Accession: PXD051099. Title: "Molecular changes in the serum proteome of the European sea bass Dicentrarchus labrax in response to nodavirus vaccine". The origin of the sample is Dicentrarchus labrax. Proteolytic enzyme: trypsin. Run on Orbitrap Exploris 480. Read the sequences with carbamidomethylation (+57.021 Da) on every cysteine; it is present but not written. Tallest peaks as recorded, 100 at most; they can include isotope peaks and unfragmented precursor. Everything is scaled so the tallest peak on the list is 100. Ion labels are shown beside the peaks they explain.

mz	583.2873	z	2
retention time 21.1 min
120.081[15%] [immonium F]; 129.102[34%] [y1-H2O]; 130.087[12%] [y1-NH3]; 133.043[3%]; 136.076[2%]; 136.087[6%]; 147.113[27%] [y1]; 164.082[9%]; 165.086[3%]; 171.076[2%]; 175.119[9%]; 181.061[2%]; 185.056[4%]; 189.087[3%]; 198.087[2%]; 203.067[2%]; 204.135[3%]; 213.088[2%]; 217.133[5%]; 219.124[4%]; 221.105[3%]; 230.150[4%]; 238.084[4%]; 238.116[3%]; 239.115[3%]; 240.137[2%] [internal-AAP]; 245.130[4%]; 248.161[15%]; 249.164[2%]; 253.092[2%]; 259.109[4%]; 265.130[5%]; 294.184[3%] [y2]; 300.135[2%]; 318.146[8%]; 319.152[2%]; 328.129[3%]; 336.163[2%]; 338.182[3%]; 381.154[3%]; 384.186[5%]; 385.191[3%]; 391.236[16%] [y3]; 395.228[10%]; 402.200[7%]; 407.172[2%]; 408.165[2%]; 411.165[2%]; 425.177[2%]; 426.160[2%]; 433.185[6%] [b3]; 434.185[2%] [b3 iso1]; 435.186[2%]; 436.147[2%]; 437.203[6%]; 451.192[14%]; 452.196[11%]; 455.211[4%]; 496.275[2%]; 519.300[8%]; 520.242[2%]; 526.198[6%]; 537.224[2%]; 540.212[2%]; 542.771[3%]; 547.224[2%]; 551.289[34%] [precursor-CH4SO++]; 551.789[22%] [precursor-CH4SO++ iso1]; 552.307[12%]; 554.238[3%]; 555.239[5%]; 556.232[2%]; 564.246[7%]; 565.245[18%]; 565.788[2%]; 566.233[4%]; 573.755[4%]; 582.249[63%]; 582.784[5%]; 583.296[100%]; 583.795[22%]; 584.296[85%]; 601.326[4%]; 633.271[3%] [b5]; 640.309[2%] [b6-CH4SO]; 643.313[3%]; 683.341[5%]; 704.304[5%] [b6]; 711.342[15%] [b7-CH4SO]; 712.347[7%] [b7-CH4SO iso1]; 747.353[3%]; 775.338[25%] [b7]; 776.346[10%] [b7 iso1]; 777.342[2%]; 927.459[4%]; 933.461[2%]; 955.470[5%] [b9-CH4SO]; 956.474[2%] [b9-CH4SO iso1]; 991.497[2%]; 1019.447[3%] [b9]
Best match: RM(+15.99)EEAAAPFK (confidence 0.99)
Chemical formula: C50H80N14O16S
Monoisotopic mass: 1164.5597 Da
Mass error: +0.3 ppm
Share of listed intensity explained: 30%
Bonds covered: 6 of 9
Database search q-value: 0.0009
From protein: Complement component c3b, tandem duplicate 1 (LOC127354096, A0A8C4GSL5)
Organism: Dicentrarchus labrax
Measured neutral mass: 1164.560 Da
Order taken from the database: R1-E3, E4-A5